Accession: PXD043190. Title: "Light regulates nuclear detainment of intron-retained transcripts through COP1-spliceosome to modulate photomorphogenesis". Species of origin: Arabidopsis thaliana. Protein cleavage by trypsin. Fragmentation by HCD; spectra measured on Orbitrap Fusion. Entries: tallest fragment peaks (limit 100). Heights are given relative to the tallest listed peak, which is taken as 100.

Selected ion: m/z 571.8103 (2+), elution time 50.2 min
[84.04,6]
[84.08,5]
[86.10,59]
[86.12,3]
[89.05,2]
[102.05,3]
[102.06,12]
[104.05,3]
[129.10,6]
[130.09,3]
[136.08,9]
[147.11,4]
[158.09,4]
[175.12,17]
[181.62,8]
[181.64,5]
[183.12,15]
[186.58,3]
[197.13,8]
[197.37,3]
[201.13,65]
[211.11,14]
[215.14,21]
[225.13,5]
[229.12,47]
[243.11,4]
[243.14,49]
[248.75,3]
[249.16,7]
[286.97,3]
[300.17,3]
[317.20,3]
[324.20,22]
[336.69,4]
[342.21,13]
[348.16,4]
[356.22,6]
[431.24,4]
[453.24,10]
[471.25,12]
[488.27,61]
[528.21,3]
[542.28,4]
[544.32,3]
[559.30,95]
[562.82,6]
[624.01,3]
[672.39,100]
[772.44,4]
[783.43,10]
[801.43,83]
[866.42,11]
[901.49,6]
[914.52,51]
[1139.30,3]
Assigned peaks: 175.12 y1, 317.20 y3, 431.24 y4, 488.27 y5, 559.30 y6, 672.39 y7, 801.43 y8, 914.52 y9, 229.12 b2, 342.21 b3, 471.25 b4, 158.09 y1-NH3, 300.17 y3-NH3, 542.28 y6-NH3, 783.43 y8-H2O, 211.11 b2-H2O, 324.20 b3-H2O, 453.24 b4-H2O, 102.06 a1, 201.13 a2, 562.82 parent-H2O^2+, 215.14 int(LE-CO), 225.13 int(LE-H2O), 243.14 int(LE), 356.22 int(LEL), 84.04 Imm-E-H2O, 86.10 Imm-L/I
Rank 1: EVLELAGNAAR, probability 0.99
Modifications: none
Formula: C48H83N15O17
Calculated mass: 1141.6091 Da
Mass error: -2.7 ppm
Cleavages seen: 8 of 10
Neutral mass: 1141.606 Da
Order not shown by the fragments: E1-V2